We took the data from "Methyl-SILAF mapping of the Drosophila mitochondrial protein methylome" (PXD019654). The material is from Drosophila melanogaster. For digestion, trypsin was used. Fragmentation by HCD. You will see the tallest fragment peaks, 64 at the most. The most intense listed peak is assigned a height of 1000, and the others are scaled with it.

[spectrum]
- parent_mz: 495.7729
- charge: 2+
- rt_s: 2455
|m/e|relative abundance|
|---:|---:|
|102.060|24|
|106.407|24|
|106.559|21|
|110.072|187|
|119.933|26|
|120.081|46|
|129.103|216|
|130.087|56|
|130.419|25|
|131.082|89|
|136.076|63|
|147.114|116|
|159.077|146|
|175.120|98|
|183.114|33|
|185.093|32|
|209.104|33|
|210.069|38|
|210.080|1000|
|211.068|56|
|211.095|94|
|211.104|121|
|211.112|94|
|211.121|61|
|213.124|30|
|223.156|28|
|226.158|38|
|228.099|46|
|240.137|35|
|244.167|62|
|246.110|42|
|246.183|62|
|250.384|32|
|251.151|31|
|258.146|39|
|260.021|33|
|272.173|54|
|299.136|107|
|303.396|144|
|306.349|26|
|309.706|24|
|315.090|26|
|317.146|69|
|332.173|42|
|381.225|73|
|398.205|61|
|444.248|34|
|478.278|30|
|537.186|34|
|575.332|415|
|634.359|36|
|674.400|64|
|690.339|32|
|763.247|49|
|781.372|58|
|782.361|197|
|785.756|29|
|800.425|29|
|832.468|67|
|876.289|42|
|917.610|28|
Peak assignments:
  575.332 y5
  129.103 y1-H2O
  110.072 immonium H
  159.077 b2
  147.114 y1
  299.136 b4-H2O
  131.082 a2
  381.225 y3
  317.146 b4
  832.468 y8
  674.400 y6
  244.167 y2
  398.205 b5-H2O
  130.087 y1-NH3
  228.099 b3-H2O
  246.110 b3
  332.173 internal PPH
  258.146 internal SAV
  226.158 y2-H2O
  240.137 internal SAV-H2O
  478.278 y4
Suggested sequence: SASAVPPHPK
Conf.: 99%
PTMs: none
Molecular formula: C44H71N13O13
Intensity explained: 40%
Bonds covered: 8 of 9
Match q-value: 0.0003
Protein match: Holocytochrome c-type synthase (Cchl, Q9VD55)
Species: Drosophila melanogaster